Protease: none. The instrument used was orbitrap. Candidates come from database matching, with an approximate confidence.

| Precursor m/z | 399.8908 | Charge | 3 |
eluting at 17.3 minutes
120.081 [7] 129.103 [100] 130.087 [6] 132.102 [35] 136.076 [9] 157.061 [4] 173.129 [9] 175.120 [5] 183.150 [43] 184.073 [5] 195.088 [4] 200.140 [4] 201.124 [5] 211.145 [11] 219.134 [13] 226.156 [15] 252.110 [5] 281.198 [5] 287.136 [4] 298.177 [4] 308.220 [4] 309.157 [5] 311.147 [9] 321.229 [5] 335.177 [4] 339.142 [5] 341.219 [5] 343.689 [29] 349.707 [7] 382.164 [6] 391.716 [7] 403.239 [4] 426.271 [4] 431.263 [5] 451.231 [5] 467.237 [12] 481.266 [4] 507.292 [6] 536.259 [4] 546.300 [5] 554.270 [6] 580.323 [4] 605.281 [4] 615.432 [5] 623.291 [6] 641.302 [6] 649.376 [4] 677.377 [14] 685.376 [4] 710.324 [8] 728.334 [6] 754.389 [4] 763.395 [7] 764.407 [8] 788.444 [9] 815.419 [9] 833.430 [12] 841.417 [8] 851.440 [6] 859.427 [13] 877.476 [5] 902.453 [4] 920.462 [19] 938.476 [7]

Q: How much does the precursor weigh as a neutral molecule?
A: 1196.651 Da, calculated as (m/z − 1.00728) × 3.

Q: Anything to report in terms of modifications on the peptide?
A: No, none to report.

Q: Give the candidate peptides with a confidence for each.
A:
#1 KPISKGGHSSSL | confident, 99%

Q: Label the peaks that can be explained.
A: 132.102 is y1, 201.124 is y2-H2O, 219.134 is y2, 226.156 is b2, 321.229 is b3-H2O, 403.239 is b8++, 426.271 is b4, 481.266 is b10-H2O++, 754.389 is y8-H2O, 788.444 is b8-NH3, 841.417 is y9-H2O, 859.427 is y9